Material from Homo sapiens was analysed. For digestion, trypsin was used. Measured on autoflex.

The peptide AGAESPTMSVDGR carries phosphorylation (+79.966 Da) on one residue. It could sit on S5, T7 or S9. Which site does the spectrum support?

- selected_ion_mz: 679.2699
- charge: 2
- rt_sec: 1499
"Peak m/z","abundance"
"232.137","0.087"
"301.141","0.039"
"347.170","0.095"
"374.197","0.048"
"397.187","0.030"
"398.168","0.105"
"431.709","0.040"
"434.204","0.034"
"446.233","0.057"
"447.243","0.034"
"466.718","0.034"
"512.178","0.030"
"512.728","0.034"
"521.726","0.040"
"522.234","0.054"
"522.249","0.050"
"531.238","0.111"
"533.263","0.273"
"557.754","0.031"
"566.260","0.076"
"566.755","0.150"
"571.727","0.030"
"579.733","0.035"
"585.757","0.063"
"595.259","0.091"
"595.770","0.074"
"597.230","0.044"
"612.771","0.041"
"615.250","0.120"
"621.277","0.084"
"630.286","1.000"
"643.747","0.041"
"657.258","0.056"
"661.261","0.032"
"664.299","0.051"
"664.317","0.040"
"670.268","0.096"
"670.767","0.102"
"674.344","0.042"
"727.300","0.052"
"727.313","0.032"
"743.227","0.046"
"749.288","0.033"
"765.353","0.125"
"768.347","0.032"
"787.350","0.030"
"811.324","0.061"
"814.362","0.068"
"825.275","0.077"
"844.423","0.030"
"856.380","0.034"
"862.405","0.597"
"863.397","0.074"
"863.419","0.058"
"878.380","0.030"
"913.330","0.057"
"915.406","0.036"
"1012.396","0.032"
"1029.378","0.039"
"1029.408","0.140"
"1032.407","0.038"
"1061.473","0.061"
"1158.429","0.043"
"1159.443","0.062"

The site that agrees with y8^2 at 431.709, y7 at 765.353 and y8 at 862.405 is S5 and not T7. The signal assigned to y5 at 533.263, y7 at 765.353 and y8 at 862.405 is compatible with S5 and not with S9. Position of the modification: S5. Written out: AGAES[Phospho]PTMSVDGR.

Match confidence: near certain
Interpreted peaks: 232.137 is y2, 347.170 is y3, 446.233 is y4, 533.263 is y5, 664.317 is y6, 765.353 is y7, 862.405 is y8, 431.709 is y8^2, 1029.408 is y9, 1158.429 is y10, 579.733 is y10^2, 615.250 is y11^2, 643.747 is y12^2, 825.275 is b8, 1012.396 is y9-NH3, 566.260 is y11-H3PO4^2, 398.168 is b5-H3PO4, 727.313 is b8-H3PO4, 630.286 is prec-H3PO4^2, 670.268 is prec-H2O^2, 670.767 is prec-NH3^2